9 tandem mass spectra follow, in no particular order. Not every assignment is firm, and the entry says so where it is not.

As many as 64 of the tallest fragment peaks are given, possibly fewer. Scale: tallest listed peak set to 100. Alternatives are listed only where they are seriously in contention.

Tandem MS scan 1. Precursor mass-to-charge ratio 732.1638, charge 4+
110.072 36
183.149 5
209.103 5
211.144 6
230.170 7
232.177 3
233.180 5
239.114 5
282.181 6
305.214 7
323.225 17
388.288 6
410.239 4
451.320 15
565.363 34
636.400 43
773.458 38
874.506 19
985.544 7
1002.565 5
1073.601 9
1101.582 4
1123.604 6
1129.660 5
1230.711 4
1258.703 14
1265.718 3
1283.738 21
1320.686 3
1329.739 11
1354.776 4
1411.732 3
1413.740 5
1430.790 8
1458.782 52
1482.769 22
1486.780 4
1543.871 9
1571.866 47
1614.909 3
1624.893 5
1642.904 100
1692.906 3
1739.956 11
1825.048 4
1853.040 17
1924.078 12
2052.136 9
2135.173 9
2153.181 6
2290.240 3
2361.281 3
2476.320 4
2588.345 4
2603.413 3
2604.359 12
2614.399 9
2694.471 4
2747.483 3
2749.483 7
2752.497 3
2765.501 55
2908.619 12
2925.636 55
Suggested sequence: (+304.21)-Q(-17.03)K(+304.21)GSHEAELAPLAQTHANK(+304.21)
Confidence: 70%
Competing matches: another sequence or form (confidence 30%)
Observed mass: 2924.626 Da
Explained peaks: 110.072 imm. H; 183.149 internal-PL-CO; 209.103 internal-HA; 211.144 internal-PL; 239.114 internal-TH; 282.181 internal-LAP; 305.214 intact tag; 410.239 internal-PLAQ; 451.320 y1; 565.363 y2; 636.400 y3; 773.458 y4; 874.506 y5; 985.544 y6-NH3; 1002.565 y6; 1073.601 y7; 1129.660 b5; 1230.711 a6; 1258.703 b6; 1265.718 y9-H2O; 1283.738 y9; 1329.739 b7; 1354.776 y10; 1430.790 a8; 1458.782 b8; 1543.871 a9; 1571.866 b9; 1614.909 a10; 1624.893 b10-H2O; 1642.904 b10; 1739.956 b11; 1825.048 a12; 1853.040 b12; 1924.078 b13; 2052.136 b14; 2135.173 b15-H2O; 2153.181 b15; 2290.240 b16; 2361.281 b17; 2925.636 prec

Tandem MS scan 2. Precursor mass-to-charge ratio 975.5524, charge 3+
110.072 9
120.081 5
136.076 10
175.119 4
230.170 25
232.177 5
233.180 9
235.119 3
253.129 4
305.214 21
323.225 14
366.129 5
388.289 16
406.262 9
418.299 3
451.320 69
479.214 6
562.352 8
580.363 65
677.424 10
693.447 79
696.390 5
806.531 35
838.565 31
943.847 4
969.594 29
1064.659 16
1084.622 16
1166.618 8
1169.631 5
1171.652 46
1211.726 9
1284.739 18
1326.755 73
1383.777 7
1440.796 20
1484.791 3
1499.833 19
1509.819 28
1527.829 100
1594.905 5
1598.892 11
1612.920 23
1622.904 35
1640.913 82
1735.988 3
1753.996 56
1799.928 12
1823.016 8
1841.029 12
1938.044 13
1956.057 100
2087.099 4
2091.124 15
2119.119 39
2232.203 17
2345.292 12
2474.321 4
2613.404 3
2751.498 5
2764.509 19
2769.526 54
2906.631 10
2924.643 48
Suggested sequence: (+304.21)-TK(+304.21)PEFDGGSIISDYIIEK(+304.21)
Confidence: 99%
Bonds covered: 16 of 17 | Species: Python bivittatus | Observed mass: 2923.635 Da | Cleavage: one end was not made by the enzyme
Explained peaks: 120.081 imm. F; 136.076 imm. Y; 305.214 intact tag; 366.129 internal-SDY; 406.262 b1; 451.320 y1; 479.214 internal-ISDY; 562.352 y2-H2O; 580.363 y2; 693.447 y3; 806.531 y4; 838.565 b2; 969.594 y5; 1064.659 b4; 1084.622 y6; 1171.652 y7; 1211.726 b5; 1284.739 y8; 1326.755 b6; 1383.777 b7; 1440.796 b8; 1499.833 a9; 1509.819 b9-H2O; 1527.829 b9; 1598.892 y12; 1612.920 a10; 1622.904 b10-H2O; 1640.913 b10; 1735.988 b11-H2O; 1753.996 b11; 1823.016 b12-H2O; 1841.029 b12; 1938.044 b13-H2O; 1956.057 b13; 2087.099 y16; 2091.124 a14; 2119.119 b14; 2232.203 b15; 2345.292 b16; 2474.321 b17; 2924.643 prec

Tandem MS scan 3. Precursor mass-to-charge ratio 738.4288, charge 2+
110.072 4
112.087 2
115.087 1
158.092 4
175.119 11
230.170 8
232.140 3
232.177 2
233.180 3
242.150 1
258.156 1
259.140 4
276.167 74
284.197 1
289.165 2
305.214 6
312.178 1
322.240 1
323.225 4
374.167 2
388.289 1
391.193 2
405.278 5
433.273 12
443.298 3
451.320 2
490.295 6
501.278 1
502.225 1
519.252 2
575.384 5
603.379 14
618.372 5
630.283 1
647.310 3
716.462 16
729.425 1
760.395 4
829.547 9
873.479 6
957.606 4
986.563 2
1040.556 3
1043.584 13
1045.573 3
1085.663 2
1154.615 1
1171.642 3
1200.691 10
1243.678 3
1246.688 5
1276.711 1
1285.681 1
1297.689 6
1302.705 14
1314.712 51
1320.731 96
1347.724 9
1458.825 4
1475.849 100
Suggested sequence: (+304.21)-QGILLQQN(+0.98)TR
Confidence: 99%
Bonds covered: 9 of 9 | Species: Python bivittatus | Observed mass: 1474.843 Da
Explained peaks: 112.087 imm. R-NH3; 158.092 y1-NH3; 175.119 y1; 258.156 y2-H2O; 259.140 y2-NH3; 276.167 y2; 284.197 internal-GIL; 305.214 intact tag; 374.167 y3-NH3; 391.193 y3; 405.278 a1; 433.273 b1; 490.295 b2; 502.225 y4-NH3; 519.252 y4; 575.384 a3; 603.379 b3; 630.283 y5-NH3; 647.310 y5; 716.462 b4; 729.425 prec-H2O^2; 760.395 y6; 829.547 b5; 873.479 y7; 957.606 b6; 986.563 y8; 1043.584 y9; 1085.663 b7; 1200.691 b8; 1475.849 prec

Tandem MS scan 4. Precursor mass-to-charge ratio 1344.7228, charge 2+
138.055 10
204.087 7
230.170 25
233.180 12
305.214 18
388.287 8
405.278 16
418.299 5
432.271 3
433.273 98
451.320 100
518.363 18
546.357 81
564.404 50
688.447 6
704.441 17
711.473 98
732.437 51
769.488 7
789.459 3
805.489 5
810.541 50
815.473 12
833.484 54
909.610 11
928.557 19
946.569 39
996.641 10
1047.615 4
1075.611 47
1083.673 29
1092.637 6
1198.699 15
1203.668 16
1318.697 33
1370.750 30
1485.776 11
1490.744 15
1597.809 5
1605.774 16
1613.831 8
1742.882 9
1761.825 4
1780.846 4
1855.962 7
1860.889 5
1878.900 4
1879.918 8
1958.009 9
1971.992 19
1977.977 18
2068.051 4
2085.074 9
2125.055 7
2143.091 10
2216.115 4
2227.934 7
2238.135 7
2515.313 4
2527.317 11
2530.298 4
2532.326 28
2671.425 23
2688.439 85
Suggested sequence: (+304.21)-QIWTLEQN(+0.98)GDDSSVVFLK(+304.21)
Confidence: 99%
Bonds covered: 16 of 17 | Species: Python bivittatus | Observed mass: 2687.431 Da
Explained peaks: 305.214 intact tag; 405.278 a1; 433.273 b1; 451.320 y1; 518.363 a2; 546.357 b2; 564.404 y2; 704.441 a3; 711.473 y3; 732.437 b3; 805.489 a4; 810.541 y4; 815.473 b4-H2O; 833.484 b4; 909.610 y5; 928.557 b5-H2O; 946.569 b5; 996.641 y6; 1047.615 a6; 1075.611 b6; 1083.673 y7; 1198.699 y8; 1203.668 b7; 1318.697 b8; 1370.750 y10; 1485.776 y11; 1490.744 b10; 1605.774 b11; 1613.831 y12; 1742.882 y13; 1761.825 b13-H2O; 1855.962 y14; 1860.889 b14-H2O; 1878.900 b14; 1879.918 b14 iso1; 1977.977 b15; 2125.055 b16; 2143.091 y16; 2238.135 b17; 2688.439 prec

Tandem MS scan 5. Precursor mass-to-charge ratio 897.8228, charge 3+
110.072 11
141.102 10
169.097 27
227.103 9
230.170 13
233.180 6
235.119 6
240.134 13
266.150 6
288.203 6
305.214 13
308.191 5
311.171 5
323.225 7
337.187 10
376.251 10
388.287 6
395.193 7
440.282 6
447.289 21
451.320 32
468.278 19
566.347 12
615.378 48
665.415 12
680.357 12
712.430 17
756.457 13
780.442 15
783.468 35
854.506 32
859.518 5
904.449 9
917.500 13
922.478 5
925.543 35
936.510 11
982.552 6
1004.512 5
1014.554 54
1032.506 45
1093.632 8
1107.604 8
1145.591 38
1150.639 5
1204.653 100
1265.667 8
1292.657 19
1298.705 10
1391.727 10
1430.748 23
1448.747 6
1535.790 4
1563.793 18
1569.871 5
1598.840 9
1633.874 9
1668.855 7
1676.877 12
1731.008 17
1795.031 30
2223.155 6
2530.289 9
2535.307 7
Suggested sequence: (+304.21)-YPDSHQLFVGNLPHDVDK(+304.21) at M+2
Confidence: 90%
Bonds covered: 14 of 17 | Species: Python bivittatus | Observed mass: 2690.447 Da (M+2 peak)
Explained peaks: 110.072 imm. H; 305.214 intact tag; 440.282 a1; 451.320 y1; 468.278 b1; 566.347 y2; 665.415 y3; 680.357 b3; 780.442 y4; 904.449 b5; 917.500 y5; 1004.512 a6; 1014.554 y6; 1032.506 b6; 1145.591 b7; 1292.657 b8; 1298.705 y9; 1391.727 b9; 1430.748 b10-H2O; 1448.747 b10

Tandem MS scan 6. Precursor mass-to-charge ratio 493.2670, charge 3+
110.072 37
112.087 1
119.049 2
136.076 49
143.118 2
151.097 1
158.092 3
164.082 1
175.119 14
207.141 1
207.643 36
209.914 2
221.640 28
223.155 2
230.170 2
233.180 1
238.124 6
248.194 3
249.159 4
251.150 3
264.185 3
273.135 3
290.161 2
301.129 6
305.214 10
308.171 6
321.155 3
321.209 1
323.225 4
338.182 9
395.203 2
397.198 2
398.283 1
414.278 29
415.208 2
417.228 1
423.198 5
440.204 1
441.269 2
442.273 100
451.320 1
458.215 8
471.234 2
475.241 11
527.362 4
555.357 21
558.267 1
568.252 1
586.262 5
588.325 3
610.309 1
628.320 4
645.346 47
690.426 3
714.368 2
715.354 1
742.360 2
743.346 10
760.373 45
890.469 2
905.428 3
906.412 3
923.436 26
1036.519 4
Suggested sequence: (+304.21)-HLYN(+0.98)GIHYR
Confidence: 99%
Bonds covered: 8 of 8 | Species: Python bivittatus | Observed mass: 1476.779 Da
Explained peaks: 110.072 imm. H; 112.087 imm. R-NH3; 136.076 imm. Y; 158.092 y1-NH3; 175.119 y1; 221.640 b1^2; 223.155 internal-IH-CO; 238.124 y3^2; 251.150 internal-IH; 273.135 internal-HY-CO; 301.129 internal-HY; 305.214 intact tag; 308.171 internal-GIH; 321.155 y2-NH3; 338.182 y2; 414.278 a1; 417.228 b4^2; 423.198 internal-N(+0.98)GIH; 442.273 b1; 458.215 y3-NH3; 471.234 internal-GIHY; 475.241 y3; 527.362 a2; 555.357 b2; 588.325 y4; 628.320 y5-NH3; 645.346 y5; 690.426 a3; 743.346 y6-NH3; 760.373 y6; 890.469 b5; 906.412 y7-NH3; 923.436 y7; 1036.519 y8

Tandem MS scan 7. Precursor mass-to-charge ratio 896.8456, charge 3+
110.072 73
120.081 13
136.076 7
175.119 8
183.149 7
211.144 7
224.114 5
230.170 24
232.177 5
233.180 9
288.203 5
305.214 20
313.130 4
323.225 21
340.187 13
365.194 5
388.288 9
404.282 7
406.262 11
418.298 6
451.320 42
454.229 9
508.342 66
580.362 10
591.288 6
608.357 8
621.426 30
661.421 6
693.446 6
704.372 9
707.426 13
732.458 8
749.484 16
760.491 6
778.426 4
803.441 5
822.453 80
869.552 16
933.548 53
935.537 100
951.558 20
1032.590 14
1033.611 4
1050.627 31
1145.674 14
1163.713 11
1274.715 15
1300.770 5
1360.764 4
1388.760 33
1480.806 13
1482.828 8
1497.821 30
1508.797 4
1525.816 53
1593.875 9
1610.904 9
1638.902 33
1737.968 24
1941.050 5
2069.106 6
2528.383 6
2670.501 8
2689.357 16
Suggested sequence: (+304.21)-TTTVDLPIENHLVW(+15.99)QIGK(+304.21)
Confidence: 90%
Bonds covered: 16 of 17 | Species: Python bivittatus | Observed mass: 2687.515 Da
Explained peaks: 110.072 imm. H; 183.149 internal-LP-CO; 211.144 internal-LP; 305.214 intact tag; 340.187 internal-PIE; 365.194 internal-NHL; 406.262 b1; 451.320 y1; 454.229 internal-PIEN; 508.342 y2; 580.362 a3; 591.288 internal-PIENH; 608.357 b3; 621.426 y3; 704.372 internal-PIENHL; 707.426 b4; 732.458 y4-NH3; 749.484 y4; 822.453 b5; 935.537 b6; 951.558 y5; 1032.590 b7; 1033.611 b7 iso1; 1050.627 y6; 1145.674 b8; 1163.713 y7; 1274.715 b9; 1300.770 y8; 1360.764 a10; 1388.760 b10; 1497.821 a11; 1508.797 b11-NH3; 1525.816 b11; 1610.904 a12; 1638.902 b12; 1737.968 b13

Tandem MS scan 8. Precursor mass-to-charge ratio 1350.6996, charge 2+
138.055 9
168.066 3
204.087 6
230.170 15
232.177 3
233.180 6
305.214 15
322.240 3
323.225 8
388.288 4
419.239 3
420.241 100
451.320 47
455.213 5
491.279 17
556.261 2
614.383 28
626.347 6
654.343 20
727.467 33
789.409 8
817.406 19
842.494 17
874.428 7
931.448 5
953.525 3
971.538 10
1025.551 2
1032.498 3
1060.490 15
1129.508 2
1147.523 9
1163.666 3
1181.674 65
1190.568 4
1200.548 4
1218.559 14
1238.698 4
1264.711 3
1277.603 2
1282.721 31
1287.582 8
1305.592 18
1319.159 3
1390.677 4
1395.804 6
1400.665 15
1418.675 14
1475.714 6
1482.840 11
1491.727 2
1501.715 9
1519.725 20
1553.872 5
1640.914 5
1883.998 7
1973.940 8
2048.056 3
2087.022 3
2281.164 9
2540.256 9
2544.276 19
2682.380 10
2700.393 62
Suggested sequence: (+304.21)-N(+0.98)AYYGGESASITPLEDLYK(+304.21)
Confidence: 99%
Bonds covered: 17 of 18 | Species: Python bivittatus | Observed mass: 2699.385 Da
Explained peaks: 305.214 intact tag; 420.241 b1; 451.320 y1; 455.213 internal-PLED; 491.279 b2; 614.383 y2; 626.347 a3; 654.343 b3; 727.467 y3; 789.409 a4; 817.406 b4; 842.494 y4; 874.428 b5; 931.448 b6; 953.525 y5-H2O; 971.538 y5; 1032.498 a7; 1060.490 b7; 1129.508 b8-H2O; 1147.523 b8; 1163.666 y7-H2O; 1181.674 y7; 1190.568 a9; 1200.548 b9-H2O; 1218.559 b9; 1264.711 y8-H2O; 1277.603 a10; 1282.721 y8; 1287.582 b10-H2O; 1305.592 b10; 1390.677 a11; 1395.804 y9; 1400.665 b11-H2O; 1418.675 b11; 1482.840 y10; 1491.727 a12; 1501.715 b12-H2O; 1519.725 b12; 1553.872 y11; 1640.914 y12; 1883.998 y15; 1973.940 b16; 2087.022 b17; 2281.164 y18; 2700.393 prec

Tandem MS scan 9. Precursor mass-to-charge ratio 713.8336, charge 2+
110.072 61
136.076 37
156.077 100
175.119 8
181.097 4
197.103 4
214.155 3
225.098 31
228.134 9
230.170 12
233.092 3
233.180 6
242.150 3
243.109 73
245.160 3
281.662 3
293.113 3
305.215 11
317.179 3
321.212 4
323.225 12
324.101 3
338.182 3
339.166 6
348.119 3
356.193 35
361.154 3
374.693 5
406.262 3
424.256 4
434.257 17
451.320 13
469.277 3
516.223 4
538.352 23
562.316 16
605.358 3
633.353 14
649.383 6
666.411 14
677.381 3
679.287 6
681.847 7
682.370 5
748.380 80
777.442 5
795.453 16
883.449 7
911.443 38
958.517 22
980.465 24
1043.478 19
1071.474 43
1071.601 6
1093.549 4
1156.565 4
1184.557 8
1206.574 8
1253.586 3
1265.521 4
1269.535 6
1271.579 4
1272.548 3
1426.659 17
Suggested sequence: (+304.21)-EQADYC(+57.02)ISH
Confidence: 99%
Bonds covered: 8 of 8 | Species: Python bivittatus | Observed mass: 1425.653 Da | Cleavage: one end was not made by the enzyme
Explained peaks: 110.072 imm. H; 136.076 imm. Y; 156.077 y1; 225.098 y2-H2O; 243.109 y2; 305.215 intact tag; 324.101 internal-YC(+57.02); 338.182 y3-H2O; 356.193 y3; 361.154 internal-C(+57.02)IS; 406.262 a1; 434.257 b1; 516.223 y4; 562.316 b2; 605.358 a3; 633.353 b3; 679.287 y5; 748.380 b4; 883.449 a5; 911.443 b5; 1043.478 a6; 1071.474 b6; 1156.565 a7; 1184.557 b7; 1253.586 b8-H2O; 1271.579 b8; 1426.659 prec

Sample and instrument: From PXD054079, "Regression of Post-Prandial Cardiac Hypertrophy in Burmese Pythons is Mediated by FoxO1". organism=Python bivittatus. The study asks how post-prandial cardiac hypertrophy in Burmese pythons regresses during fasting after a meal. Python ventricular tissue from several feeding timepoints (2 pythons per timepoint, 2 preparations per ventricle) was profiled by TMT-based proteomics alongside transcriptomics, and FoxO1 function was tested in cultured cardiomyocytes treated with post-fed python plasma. Ventricle lysed in SDS buffer, reduced/alkylated, SP3 digestion with Lys-C/trypsin, TMTpro 16-plex labelling, high-pH reversed-phase fractionation into 12 fractions, nano C18 LC on Q Exactive HF-X, HCD MS2 data-dependent top-15. Digestion enzyme: trypsin. MS/MS acquired on Q Exactive HF-X. The software merged each recognised isotope cluster into one peak at charge 1.